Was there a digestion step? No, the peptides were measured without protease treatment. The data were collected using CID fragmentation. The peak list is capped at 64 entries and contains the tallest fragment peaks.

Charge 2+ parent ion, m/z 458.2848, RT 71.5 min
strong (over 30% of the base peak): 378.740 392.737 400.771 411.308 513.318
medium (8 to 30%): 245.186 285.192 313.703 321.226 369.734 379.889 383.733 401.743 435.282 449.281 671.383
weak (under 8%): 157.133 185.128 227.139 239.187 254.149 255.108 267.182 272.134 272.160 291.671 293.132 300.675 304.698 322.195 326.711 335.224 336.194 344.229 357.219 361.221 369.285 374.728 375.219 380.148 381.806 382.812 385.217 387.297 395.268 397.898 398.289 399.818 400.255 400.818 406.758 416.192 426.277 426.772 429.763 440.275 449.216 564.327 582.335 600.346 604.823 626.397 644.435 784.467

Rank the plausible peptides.
DRLKSALL
Probability correct: 99%

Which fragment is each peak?
y2+ at 245.186, internal SAL-H2O at 254.149, b2-NH3+ at 255.108, b2+ at 272.134, internal SAL at 272.160, b5-H2O++ at 291.671, b5++ at 300.675, b6++ at 336.194, b7-H2O++ at 383.733, b3+ at 385.217, b7++ at 392.737, internal RLK at 398.289, internal LKSA at 400.255, y7++ at 400.771, precursor-H2O++ at 449.281, b4+ at 513.318, b5-H2O+ at 582.335, b5+ at 600.346, y6+ at 644.435, b6+ at 671.383, b7+ at 784.467